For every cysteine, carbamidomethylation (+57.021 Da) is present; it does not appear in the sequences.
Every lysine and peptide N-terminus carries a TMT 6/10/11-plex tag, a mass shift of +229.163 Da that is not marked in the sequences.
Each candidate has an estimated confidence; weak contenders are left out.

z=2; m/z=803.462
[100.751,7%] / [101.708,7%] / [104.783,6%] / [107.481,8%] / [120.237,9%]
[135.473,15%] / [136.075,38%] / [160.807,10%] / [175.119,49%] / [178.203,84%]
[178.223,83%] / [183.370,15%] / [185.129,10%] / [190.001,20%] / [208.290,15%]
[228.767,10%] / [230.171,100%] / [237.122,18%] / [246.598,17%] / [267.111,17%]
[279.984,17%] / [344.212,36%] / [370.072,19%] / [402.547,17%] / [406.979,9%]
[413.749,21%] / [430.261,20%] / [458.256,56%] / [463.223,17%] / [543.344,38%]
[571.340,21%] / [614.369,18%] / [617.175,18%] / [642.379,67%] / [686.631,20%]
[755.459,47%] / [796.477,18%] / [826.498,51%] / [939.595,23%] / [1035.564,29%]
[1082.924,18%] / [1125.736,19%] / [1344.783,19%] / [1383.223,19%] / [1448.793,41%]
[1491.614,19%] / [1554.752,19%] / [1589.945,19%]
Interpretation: NNIALALEVTYR
How sure: confident
Molecular formula: C69[13C]4H121N18[15N]O21; Matched intensity: 41%; Neutral mass: 1604.909 Da
Fragment matches:
y1 175.12
b1 344.21
b2 458.26
b3 571.34
b4 642.38
b5 755.46
b6 826.50
a2 430.26
a3 543.34
Y immonium 136.08
tag ion 230.17

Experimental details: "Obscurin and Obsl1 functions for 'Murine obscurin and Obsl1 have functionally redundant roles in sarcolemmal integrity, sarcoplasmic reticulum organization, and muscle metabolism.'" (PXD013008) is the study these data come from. Organism: Mus musculus. Conditions of this sample: run type: fraction series; material: tibialis anterior muscle. Digested with trypsin. Mass spectrometer: LTQ Orbitrap Elite. Fragmentation method: HCD.